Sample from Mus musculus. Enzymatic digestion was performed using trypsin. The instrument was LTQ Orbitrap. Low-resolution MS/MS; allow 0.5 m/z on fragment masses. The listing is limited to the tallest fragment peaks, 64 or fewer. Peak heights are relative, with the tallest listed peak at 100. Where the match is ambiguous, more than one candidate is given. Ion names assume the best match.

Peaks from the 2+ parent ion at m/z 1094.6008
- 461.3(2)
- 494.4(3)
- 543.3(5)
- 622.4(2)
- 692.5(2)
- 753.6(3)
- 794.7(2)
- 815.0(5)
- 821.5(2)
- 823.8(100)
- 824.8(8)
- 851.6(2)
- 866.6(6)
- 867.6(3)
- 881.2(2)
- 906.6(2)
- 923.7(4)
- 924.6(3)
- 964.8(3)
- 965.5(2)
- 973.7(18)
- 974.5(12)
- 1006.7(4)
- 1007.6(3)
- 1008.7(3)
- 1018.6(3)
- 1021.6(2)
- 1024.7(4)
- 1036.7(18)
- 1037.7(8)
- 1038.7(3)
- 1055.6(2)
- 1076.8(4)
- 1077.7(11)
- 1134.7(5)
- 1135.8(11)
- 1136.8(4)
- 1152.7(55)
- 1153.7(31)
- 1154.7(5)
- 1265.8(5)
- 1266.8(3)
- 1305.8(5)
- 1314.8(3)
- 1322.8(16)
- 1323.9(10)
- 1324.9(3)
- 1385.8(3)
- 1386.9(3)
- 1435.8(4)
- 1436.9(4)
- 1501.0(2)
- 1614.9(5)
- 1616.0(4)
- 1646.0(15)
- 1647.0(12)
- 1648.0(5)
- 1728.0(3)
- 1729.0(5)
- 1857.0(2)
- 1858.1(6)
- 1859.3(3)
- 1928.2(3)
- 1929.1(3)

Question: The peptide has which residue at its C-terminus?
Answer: K, lysine.

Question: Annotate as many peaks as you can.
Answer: 461.3 (y4); 543.3 (b5); 622.4 (b6-H2O); 823.8 (y15^2); 866.6 (b8); 867.6 (b8 isotope); 881.2 (y16^2); 906.6 (b9-NH3); 923.7 (b9); 924.6 (b9 isotope); 973.7 (y18^2); 1008.7 (a10); 1018.6 (b10-H2O); 1036.7 (b10); 1055.6 (y9); 1134.7 (y10-H2O); 1135.8 (y10-NH3); 1136.8 (y10-NH3 isotope); 1152.7 (y10); 1153.7 (y10 isotope); 1265.8 (y11); 1266.8 (y11 isotope); 1305.8 (y12-NH3); 1322.8 (y12); 1323.9 (y12 isotope); 1386.9 (b13); 1435.8 (y13); 1436.9 (y13 isotope); 1614.9 (b15); 1616.0 (b15 isotope); 1646.0 (y15); 1647.0 (y15 isotope); 1728.0 (b16); 1857.0 (b17)

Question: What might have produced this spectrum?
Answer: LEGQDPLLGLPPRVEIEANK (0.99)